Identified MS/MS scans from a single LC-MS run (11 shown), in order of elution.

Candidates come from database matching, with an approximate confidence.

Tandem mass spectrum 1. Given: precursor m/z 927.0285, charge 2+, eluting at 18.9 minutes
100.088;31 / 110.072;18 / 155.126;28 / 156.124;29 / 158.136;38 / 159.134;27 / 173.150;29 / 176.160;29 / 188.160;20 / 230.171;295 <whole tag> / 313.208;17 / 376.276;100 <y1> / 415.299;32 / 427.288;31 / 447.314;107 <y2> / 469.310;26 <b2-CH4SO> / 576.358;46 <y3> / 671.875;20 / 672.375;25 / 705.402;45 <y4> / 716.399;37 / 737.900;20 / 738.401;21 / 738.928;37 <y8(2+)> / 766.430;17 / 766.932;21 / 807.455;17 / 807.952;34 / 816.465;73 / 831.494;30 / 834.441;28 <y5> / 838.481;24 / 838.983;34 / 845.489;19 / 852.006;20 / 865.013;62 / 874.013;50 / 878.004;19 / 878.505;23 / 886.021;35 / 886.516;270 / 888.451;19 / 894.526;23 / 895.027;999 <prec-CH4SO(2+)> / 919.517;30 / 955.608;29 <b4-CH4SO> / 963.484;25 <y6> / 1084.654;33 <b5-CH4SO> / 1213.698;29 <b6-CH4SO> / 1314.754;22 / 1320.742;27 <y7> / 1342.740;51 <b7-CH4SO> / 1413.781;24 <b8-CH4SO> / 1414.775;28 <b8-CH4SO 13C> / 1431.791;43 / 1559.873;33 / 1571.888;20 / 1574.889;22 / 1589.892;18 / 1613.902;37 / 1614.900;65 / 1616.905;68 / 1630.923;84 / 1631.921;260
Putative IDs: {"[TMT6plex]-M[Oxidation]RK[TMT6plex]EEEEAK[TMT6plex]": "90%"}
Elemental formula: C70[13C]12H140N17[15N]3O25S
Explained intensity: 50%
Measured neutral mass: 1852.042 Da

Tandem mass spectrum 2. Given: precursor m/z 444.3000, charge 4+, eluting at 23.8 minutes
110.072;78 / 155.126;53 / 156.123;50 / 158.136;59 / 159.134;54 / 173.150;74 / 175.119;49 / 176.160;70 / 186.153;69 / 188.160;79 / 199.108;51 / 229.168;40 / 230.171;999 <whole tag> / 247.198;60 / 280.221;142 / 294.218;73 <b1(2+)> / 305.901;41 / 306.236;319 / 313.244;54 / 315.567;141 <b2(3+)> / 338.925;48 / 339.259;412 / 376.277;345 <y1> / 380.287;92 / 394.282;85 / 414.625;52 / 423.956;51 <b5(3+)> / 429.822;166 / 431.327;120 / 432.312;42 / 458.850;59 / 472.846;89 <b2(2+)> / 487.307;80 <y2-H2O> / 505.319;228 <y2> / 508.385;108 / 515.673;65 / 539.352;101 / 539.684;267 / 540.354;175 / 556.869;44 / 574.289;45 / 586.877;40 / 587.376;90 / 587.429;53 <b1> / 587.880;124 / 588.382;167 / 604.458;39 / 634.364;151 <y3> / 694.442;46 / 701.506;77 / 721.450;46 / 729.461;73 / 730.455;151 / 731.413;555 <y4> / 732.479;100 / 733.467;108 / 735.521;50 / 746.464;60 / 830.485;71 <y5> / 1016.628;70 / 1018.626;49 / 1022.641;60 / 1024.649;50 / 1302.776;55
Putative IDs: {"[TMT6plex]-K[TMT6plex]K[TMT6plex]VPEEK[TMT6plex]": "90%"}
Elemental formula: C70[13C]16H148N14[15N]4O20
Explained intensity: 38%
Measured neutral mass: 1773.171 Da

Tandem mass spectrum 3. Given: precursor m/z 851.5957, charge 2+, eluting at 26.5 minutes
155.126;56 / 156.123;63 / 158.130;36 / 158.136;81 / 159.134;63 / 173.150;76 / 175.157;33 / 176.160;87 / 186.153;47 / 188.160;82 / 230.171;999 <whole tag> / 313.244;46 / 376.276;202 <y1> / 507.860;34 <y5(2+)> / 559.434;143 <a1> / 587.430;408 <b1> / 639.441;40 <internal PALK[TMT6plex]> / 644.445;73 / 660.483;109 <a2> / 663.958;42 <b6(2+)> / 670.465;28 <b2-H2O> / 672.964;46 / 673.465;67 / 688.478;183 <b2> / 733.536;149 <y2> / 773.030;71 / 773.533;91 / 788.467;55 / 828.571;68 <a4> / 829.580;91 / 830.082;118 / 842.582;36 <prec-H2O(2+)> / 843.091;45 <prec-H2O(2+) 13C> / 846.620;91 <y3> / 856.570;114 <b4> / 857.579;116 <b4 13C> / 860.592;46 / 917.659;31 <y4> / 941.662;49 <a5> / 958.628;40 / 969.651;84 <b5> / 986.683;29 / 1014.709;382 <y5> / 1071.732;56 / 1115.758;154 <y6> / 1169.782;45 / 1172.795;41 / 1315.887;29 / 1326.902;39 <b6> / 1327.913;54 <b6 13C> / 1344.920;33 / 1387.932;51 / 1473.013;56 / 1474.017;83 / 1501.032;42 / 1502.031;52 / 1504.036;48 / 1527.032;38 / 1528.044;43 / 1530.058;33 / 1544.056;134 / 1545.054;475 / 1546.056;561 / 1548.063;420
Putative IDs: {"[TMT6plex]-K[TMT6plex]TPALK[TMT6plex]K[TMT6plex]": "99%"}
Elemental formula: C68[13C]16H148N14[15N]4O17
Explained intensity: 50%
Measured neutral mass: 1701.177 Da

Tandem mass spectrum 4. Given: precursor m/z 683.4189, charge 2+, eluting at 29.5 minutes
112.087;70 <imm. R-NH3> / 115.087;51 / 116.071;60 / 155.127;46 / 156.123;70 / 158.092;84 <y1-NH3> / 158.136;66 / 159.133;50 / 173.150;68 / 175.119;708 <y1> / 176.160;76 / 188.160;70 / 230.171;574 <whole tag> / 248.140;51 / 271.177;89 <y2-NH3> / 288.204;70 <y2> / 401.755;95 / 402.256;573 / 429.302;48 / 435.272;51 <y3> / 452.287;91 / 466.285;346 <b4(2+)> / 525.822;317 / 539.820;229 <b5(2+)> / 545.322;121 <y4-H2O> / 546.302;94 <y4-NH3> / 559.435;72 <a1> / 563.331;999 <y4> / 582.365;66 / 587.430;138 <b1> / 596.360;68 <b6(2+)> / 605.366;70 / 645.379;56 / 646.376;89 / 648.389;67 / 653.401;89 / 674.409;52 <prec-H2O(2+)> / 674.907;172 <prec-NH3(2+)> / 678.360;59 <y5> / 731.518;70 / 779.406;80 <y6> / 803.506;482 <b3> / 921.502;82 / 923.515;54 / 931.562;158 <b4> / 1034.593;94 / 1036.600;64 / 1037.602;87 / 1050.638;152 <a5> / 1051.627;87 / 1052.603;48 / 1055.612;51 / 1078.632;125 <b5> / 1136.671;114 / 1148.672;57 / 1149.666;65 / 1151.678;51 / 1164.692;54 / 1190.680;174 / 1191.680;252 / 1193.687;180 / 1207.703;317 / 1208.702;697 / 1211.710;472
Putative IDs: {"[TMT6plex]-K[TMT6plex]TDQFLR": "99%"}
Elemental formula: C56[13C]8H106N14[15N]2O16
Explained intensity: 49%
Measured neutral mass: 1364.823 Da

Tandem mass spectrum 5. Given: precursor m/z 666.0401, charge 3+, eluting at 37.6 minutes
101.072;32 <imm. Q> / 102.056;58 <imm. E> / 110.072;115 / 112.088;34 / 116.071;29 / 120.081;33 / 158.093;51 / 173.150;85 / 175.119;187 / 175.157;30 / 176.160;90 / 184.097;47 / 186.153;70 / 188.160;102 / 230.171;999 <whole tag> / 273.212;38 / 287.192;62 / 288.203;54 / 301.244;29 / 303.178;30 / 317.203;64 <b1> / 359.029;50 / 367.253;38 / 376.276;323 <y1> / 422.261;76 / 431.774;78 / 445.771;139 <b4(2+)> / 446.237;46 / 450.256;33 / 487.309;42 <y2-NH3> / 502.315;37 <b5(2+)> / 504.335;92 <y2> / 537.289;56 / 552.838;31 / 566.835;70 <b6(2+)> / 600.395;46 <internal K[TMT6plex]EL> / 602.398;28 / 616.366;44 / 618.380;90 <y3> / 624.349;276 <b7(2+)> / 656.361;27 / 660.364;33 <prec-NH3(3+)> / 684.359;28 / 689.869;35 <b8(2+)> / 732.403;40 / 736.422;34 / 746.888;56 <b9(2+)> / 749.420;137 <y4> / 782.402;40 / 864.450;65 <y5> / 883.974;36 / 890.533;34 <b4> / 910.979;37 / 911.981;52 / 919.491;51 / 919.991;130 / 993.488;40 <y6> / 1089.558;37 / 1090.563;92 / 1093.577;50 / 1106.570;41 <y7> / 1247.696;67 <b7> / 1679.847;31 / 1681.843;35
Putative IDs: {"[TMT6plex]-SSK[TMT6plex]ELEDMNQK[TMT6plex]": "99%"}
Elemental formula: C76[13C]12H149N18[15N]3O28S
Explained intensity: 55%
Measured neutral mass: 1995.098 Da

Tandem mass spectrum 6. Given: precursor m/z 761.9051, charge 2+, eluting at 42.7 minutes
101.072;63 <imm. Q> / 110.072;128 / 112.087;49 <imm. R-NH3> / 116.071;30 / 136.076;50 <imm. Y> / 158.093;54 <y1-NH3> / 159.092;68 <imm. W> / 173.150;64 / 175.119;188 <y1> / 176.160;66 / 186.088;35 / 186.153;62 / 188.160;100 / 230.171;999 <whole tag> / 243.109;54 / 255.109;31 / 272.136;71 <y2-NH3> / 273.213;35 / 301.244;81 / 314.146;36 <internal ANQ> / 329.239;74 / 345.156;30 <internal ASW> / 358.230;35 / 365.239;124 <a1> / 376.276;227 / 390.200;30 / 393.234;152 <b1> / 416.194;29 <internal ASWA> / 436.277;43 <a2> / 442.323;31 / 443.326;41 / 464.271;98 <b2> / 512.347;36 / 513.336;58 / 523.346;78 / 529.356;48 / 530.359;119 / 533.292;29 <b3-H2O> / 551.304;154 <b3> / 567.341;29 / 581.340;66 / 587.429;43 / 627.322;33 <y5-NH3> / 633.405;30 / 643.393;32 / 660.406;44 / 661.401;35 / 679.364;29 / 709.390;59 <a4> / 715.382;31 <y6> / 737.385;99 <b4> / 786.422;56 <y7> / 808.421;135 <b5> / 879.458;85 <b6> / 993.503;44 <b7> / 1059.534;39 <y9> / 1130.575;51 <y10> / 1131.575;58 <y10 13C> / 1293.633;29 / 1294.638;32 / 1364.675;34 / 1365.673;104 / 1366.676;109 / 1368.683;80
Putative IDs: {"[TMT6plex]-YASWAANQINR": "99%"}
Elemental formula: C65[13C]4H104N19[15N]O19
Explained intensity: 58%
Measured neutral mass: 1521.796 Da

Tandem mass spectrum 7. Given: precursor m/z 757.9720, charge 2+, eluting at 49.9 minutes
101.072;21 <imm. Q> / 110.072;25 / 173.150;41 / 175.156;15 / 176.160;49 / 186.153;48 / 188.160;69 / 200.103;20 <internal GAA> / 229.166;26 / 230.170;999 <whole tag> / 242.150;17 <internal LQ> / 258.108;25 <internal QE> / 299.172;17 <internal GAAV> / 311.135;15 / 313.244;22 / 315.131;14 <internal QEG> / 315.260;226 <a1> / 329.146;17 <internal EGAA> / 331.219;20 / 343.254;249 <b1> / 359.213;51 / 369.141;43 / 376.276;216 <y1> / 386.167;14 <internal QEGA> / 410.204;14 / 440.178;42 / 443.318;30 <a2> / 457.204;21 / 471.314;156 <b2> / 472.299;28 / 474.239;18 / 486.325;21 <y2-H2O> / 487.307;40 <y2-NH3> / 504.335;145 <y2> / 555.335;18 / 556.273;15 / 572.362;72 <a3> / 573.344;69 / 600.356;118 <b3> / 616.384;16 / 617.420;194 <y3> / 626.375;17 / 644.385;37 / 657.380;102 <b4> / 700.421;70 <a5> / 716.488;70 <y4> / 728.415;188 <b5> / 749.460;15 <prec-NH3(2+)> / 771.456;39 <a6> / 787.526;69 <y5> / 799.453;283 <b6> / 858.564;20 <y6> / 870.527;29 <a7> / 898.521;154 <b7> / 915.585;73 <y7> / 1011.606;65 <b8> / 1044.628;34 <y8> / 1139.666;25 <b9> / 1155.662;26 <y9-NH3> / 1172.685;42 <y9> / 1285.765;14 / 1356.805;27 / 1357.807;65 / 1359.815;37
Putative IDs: {"[TMT6plex]-IQEGAAVLQK[TMT6plex]": "99%"}
Elemental formula: C62[13C]8H121N15[15N]2O19
Explained intensity: 82%
Measured neutral mass: 1513.929 Da

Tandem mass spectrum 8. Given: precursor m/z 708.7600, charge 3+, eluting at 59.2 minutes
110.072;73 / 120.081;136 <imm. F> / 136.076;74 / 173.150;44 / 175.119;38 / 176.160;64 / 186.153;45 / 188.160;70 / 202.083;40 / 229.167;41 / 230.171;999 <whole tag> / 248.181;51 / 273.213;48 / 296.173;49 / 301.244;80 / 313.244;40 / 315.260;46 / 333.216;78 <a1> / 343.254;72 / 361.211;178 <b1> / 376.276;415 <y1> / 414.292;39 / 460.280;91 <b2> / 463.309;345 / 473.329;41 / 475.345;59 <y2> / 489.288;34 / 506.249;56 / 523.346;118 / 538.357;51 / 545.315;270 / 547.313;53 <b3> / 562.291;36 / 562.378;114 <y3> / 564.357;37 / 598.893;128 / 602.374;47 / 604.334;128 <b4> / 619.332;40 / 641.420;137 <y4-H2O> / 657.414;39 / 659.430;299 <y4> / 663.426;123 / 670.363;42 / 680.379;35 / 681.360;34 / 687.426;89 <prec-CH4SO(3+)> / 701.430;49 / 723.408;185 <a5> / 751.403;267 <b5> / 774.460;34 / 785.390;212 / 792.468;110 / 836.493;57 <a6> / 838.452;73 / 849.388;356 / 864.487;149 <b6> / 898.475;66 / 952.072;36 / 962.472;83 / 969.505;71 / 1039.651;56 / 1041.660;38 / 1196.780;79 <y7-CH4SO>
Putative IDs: {"[TMT6plex]-MVSGFIPM[Oxidation]K[TMT6plex]PSVK[TMT6plex]": "99%"}
Elemental formula: C89[13C]12H169N18[15N]3O23S2
Explained intensity: 50%
Measured neutral mass: 2123.258 Da
Probably co-isolated: [TMT6plex]-M[Oxidation]EIDDLASNVETVSK[TMT6plex], charge 3, m/z 709.04; its peaks: y2 at 463.309 | b2 at 506.249 | b3 at 619.332 | y4 at 663.426 | y5 at 792.468 | b5 at 849.388 | b6 at 962.472

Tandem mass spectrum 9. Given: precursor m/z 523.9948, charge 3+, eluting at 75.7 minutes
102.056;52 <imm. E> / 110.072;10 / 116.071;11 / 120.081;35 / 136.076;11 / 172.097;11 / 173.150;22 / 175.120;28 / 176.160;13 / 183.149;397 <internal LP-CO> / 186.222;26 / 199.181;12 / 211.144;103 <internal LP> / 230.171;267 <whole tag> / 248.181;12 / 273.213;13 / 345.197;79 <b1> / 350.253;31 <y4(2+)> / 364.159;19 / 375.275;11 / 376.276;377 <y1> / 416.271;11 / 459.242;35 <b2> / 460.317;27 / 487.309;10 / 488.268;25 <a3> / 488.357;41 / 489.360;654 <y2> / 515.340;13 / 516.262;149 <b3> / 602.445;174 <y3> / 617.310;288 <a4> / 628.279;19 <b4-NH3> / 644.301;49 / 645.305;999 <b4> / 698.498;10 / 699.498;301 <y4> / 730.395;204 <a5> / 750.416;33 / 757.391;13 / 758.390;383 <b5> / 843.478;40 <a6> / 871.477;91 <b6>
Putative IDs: {"[TMT6plex]-DNGELLPILK[TMT6plex]": "99%"}
Elemental formula: C66[13C]8H126N14[15N]2O20
Explained intensity: 91%
Measured neutral mass: 1568.963 Da

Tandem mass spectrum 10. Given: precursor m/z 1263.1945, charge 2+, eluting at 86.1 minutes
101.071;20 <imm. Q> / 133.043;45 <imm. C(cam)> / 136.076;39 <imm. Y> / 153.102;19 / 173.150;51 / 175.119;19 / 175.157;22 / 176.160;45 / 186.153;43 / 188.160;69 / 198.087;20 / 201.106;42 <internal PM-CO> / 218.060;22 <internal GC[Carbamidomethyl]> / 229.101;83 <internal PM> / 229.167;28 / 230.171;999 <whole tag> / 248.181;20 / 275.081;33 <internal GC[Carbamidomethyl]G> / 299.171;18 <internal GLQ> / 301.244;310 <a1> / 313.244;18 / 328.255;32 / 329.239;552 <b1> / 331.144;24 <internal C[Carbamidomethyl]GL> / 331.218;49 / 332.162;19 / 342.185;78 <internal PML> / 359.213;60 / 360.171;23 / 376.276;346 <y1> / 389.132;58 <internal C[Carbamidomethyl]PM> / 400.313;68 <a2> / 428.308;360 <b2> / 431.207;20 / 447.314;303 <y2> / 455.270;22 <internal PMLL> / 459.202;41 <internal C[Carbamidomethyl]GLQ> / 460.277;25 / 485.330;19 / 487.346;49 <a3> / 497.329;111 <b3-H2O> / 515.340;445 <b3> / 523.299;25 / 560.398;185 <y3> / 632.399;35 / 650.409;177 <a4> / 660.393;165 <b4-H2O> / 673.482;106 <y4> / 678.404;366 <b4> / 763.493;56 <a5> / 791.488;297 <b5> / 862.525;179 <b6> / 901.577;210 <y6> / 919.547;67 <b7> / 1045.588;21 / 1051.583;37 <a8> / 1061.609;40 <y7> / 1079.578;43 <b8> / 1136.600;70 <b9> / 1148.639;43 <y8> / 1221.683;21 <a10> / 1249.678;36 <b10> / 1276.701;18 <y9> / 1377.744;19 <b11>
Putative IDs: {"[TMT6plex]-VVSYLAGC[Carbamidomethyl]GLQSC[Carbamidomethyl]PMLLAK[TMT6plex]": "99%"}
Elemental formula: C106[13C]8H191N25[15N]2O30S3
Explained intensity: 90%
Measured neutral mass: 2524.374 Da

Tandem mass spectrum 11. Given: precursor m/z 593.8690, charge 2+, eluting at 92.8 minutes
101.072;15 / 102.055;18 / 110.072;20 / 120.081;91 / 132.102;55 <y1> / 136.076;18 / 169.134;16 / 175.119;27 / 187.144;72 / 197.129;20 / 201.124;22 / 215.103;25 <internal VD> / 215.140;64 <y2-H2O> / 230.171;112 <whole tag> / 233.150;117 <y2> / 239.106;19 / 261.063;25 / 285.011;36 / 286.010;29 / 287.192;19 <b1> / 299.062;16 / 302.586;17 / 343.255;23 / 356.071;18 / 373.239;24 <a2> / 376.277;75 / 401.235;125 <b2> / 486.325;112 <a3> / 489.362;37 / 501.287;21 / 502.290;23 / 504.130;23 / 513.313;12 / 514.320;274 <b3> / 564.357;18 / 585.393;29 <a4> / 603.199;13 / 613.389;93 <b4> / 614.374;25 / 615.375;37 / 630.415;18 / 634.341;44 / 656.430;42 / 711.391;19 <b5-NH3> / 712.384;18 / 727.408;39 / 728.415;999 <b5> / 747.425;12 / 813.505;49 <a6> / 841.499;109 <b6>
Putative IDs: {"[TMT6plex]-GNLVDLITL": "99%"}
Elemental formula: C51[13C]4H96N11[15N]O16
Explained intensity: 70%
Measured neutral mass: 1185.723 Da

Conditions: Sample organism: Mus musculus. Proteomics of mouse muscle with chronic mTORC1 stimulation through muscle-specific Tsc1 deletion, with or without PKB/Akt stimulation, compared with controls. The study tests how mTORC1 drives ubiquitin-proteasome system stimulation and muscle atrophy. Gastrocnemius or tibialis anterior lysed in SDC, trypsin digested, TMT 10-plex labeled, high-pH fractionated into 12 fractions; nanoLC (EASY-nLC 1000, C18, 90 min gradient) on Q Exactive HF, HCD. Sample details: material: skeletal muscle. The digestion used trypsin. Recorded on Q Exactive HF.